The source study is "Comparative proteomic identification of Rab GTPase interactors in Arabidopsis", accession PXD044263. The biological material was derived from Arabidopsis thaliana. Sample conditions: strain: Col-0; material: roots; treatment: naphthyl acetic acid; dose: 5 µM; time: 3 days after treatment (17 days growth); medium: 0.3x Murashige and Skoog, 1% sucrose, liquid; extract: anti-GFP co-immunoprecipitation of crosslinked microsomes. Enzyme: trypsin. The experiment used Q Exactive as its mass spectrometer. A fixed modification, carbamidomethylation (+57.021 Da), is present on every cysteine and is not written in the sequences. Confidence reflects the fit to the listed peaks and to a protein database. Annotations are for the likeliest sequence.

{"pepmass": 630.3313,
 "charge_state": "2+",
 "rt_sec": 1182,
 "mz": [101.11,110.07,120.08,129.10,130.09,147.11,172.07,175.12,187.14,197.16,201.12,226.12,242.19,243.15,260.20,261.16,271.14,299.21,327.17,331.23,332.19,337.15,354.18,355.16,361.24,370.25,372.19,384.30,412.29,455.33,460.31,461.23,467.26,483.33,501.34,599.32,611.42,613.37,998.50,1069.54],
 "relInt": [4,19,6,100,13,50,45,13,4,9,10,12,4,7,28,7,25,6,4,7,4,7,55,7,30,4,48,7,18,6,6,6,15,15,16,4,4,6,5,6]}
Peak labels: 147.11 (y1), 261.16 (y2), 332.19 (y3), 461.23 (y4), 242.19 (b2), 129.10 (y1-18), 130.09 (y1-17), 243.15 (y2-18), 101.11 (a1)
Assignment: KLESNQVEANK
ID confidence: 90%
Mods: none
Calculated mass: 1258.6517 Da
Precursor mass error: -2.9 ppm
Explained intensity: 30%
Neutral mass: 1258.648 Da